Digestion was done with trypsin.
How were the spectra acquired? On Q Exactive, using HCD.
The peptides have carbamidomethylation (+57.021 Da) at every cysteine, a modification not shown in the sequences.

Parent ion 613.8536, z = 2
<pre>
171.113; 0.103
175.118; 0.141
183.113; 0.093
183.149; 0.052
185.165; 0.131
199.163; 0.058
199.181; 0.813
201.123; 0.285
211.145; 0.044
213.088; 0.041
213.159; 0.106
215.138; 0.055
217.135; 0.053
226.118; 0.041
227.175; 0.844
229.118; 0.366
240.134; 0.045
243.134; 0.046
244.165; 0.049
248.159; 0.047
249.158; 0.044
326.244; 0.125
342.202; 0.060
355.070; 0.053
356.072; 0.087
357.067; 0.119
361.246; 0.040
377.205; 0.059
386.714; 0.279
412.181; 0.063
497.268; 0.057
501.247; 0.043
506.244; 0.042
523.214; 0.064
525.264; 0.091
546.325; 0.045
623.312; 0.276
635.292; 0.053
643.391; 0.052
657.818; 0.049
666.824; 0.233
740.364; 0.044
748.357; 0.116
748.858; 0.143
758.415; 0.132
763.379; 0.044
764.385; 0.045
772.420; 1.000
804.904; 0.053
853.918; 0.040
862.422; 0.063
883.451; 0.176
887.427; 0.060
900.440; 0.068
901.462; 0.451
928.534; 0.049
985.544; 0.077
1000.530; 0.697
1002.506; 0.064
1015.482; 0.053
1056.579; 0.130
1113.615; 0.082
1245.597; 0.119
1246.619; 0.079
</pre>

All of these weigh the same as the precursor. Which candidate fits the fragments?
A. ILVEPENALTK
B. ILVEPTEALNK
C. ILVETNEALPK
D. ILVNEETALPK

ILVEPENALTK, choice A.

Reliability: 99%
Fragment matches:
248.159	y2
361.246	y3
546.325	y5
772.420	y7
386.714	y7^2+
901.462	y8
1000.530	y9
1113.615	y10
227.175	b2
326.244	b3
883.451	y8-H2O
199.181	a2
185.165	int. LV-CO
201.123	int. VE-CO
213.159	int. LV
215.138	int. LT
229.118	int. VE
342.202	int. LVE
412.181	int. PENA
525.264	int. PENAL